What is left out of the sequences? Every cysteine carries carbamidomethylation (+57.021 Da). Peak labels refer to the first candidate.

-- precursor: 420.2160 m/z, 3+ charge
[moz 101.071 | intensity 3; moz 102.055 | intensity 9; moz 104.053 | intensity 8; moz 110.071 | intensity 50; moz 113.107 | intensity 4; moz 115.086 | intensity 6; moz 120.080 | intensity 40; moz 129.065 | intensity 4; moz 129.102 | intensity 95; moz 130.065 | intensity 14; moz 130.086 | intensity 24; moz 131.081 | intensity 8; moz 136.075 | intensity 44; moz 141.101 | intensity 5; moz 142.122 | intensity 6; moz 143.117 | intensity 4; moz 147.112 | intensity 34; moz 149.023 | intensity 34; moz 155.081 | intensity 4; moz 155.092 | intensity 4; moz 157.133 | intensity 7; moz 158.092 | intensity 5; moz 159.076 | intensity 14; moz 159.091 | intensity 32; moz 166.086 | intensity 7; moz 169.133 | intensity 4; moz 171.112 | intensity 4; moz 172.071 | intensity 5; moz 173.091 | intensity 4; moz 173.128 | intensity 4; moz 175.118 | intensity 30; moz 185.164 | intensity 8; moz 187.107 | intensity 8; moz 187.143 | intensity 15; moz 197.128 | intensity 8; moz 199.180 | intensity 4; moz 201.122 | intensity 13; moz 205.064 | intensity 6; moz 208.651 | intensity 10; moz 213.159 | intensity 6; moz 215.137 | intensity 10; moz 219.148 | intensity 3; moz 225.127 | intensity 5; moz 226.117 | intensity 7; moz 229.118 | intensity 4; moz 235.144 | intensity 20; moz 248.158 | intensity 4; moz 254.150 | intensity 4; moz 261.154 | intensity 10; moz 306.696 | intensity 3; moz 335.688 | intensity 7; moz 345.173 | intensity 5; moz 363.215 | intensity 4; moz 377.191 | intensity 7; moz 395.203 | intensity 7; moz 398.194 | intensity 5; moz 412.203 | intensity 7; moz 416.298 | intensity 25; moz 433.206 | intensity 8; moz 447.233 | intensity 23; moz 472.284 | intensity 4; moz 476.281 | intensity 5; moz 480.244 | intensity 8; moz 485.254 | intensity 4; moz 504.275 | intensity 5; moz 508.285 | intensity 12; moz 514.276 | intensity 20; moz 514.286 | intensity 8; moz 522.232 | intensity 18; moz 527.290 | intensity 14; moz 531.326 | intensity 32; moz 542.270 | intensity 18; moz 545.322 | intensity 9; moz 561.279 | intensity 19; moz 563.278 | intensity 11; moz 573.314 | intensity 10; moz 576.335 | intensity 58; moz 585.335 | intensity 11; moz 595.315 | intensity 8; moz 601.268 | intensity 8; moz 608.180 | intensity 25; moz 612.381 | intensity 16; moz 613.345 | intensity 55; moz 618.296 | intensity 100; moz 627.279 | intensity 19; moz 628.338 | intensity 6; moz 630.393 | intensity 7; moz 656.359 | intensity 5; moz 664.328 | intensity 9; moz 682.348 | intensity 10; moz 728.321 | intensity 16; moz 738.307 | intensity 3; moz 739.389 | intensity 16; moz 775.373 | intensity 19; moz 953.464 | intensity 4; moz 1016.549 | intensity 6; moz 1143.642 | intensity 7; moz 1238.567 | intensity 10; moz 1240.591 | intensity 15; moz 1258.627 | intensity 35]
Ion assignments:
147.112: y1
261.154: y2
131.081: y2++
447.233: y3
561.279: y4
618.296: y5
395.203: b3
542.270: b4
129.102: y1-H2O
130.086: y1-NH3
601.268: y5-NH3
377.191: b3-H2O
398.194: b7-NH3++
514.276: a4
1258.627: precursor
433.206: int. EFVG
102.055: immonium E
110.071: immonium H
120.080: immonium F
159.091: immonium W
Top candidate: HKEFVGNWNK (99%)
Modifications: none
Formula: C58H83N17O15
Calculated mass: 1257.6255 Da
Mass error: +0.6 ppm
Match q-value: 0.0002
Order not fixed by the main ion series: H1-E3

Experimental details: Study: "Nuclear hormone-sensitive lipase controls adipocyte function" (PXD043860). Taxon: Homo sapiens. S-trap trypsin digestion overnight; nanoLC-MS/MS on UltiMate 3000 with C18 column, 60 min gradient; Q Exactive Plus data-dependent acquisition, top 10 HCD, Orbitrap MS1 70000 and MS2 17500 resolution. Digested with trypsin. Charge deconvolution was applied to those fragments whose charge was readable.